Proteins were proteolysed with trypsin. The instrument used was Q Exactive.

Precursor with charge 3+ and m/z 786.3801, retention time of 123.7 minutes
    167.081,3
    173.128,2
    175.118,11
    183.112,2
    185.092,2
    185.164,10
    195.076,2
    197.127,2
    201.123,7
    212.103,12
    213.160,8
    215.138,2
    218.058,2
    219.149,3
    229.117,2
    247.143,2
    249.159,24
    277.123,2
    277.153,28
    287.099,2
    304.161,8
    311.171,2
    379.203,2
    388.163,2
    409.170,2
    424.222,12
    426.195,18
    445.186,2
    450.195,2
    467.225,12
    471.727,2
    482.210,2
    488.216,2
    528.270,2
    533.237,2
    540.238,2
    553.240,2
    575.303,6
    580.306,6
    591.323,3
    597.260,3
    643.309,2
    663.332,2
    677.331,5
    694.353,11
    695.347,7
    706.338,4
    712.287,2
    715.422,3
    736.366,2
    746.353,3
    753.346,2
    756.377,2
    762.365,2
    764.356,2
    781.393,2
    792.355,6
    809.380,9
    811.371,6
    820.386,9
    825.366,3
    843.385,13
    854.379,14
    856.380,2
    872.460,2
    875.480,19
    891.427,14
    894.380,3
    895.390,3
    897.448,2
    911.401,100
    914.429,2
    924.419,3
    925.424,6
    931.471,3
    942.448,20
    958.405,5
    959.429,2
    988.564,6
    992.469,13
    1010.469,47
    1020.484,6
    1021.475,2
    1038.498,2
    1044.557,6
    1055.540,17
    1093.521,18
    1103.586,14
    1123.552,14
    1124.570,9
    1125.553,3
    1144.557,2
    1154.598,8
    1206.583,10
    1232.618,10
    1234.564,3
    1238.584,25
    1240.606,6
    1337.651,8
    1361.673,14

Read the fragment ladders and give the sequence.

The precursor at m/z 786.3801 with charge 3+ has a neutral mass of 2356.118 Da.

y series (read from the C-terminus; start 19.018, water plus a proton):
y1 175.118: +156.100 = R
y2 304.161: +129.043 = E
y3 467.225: +163.064 = Y
y5 694.353: +227.128 = perhaps A + R, or L/I + N, or Q + V (order unknown)
y6 854.379: +160.026 = C(+57.02)
y7 911.401: +57.022 = G
y8 1010.469: +99.068 = V
y9 1123.552: +113.083 = L/I
y10 1238.584: +115.032 = D
y11 1337.651: +99.067 = V
The gap from the last y ion to the whole peptide (MH+) is 1019.47, which corresponds to an unresolved gap

b ions, from the N-terminus, starting at a proton (1.007):
b2 277.153: +276.146 = perhaps L/I + Y (order unknown)
b3 424.222: +147.069 = F
b 580.306: +156.084 = perhaps R, or G + V (order unknown)
b 695.347: +115.041 = D
b 809.380: +114.033 = N
b 1020.484: +211.104 = perhaps N + P (order unknown)
b 1234.564: +214.080 = perhaps D + V (order unknown)

The steps fix <276.146>F<156.084>DN<211.104>VDLVGC(cam)<227.128>YER, where a mass stands for residues that they leave open. L stands for leucine or isoleucine, which have the same mass.

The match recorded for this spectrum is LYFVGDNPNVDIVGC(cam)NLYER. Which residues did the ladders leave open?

276.146 Da is LY, whose residues add up to 276.147.
156.084 Da is VG, whose residues add up to 156.090.
211.104 Da is PN, whose residues add up to 211.096.
227.128 Da is NL, whose residues add up to 227.127.
Its calculated mass is 2356.116 Da, and the precursor gives 2356.118.

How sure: high
Peaks accounted for:
mz,ion
175.118,y1
185.164,int. IV-CO
201.123,int. DI-CO
212.103,int. NP
213.160,int. IV
218.058,int. GC(cam)
219.149,int. FV-CO
229.117,int. DI
247.143,int. FV
249.159,a2
277.153,b2
287.099,int. GDN
304.161,y2
311.171,int. PNV
388.163,int. C(cam)NL
424.222,b3
426.195,int. PNVD
445.186,int. GC(cam)NL
450.195,y3-NH3
467.225,y3
580.306,b5
677.331,b6-H2O
694.353,y5
695.347,b6
792.355,b7-NH3
809.380,b7
854.379,y6
894.380,y7-NH3
895.390,y7-NH3 isotope
911.401,y7
992.469,y8-H2O
1010.469,y8
1020.484,b9
1123.552,y9
1206.583,a11
1234.564,b11
1238.584,y10
1337.651,y11